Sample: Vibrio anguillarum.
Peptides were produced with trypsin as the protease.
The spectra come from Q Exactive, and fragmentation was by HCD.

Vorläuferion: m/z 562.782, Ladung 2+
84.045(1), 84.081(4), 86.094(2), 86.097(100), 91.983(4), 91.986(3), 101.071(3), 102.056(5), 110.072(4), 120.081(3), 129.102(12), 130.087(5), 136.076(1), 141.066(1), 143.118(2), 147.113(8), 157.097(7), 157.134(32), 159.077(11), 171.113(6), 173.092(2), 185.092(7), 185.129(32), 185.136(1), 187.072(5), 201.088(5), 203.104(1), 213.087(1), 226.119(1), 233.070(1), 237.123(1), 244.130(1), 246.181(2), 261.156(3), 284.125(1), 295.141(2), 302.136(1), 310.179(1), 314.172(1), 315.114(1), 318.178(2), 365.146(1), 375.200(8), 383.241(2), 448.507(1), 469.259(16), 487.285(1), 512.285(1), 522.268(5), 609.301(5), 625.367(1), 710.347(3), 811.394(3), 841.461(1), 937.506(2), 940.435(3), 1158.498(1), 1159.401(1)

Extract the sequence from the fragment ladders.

A precursor at m/z 562.782 with charge 2+ means a neutral mass of 1123.549 Da.

y ions read from the C-terminal end; the starting point is water plus a proton (19.018):
y1 147.113: +128.095 = K
y2 261.156: +114.043 = N
y3 318.178: +57.022 = G
y4 375.200: +57.022 = G
y5 522.268: +147.068 = F
y6 609.301: +87.033 = S
y7 710.347: +101.046 = T
y8 811.394: +101.047 = T
y9 940.435: +129.041 = E
The whole peptide (MH+) lies 184.12 above the last y ion, matching perhaps A + L/I (order unknown)

b series, read from the N-terminus, starting from a proton (1.007):
b2 185.129: +184.122 = perhaps A + L/I (order unknown)
b3 314.172: +129.043 = E

From these steps alone: [184.122 Da]ETTSFGGNK.

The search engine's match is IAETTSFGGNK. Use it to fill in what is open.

IA accounts for the 184.122 gap (calc. 184.121).
Its calculated mass is 1123.551 Da, and the precursor gives 1123.549.

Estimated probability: 99%
Labelled peaks:
y1	147.113
y2	261.156
y3	318.178
y4	375.200
y5	522.268
y6	609.301
y7	710.347
y8	811.394
y9	940.435
b2	185.129
b3	314.172
y1-H2O	129.102
y1-NH3	130.087
y2-NH3	244.130
a2	157.134
internal-AE-CO	173.092
internal-TT-H2O	185.092
internal-AE	201.088
internal-TT	203.104
internal-AET-H2O	284.125
internal-AET	302.136
imm(E-H2O)	84.045
imm(K-NH3)	84.081
imm(L/I)	86.097
imm(E)	102.056
imm(F)	120.081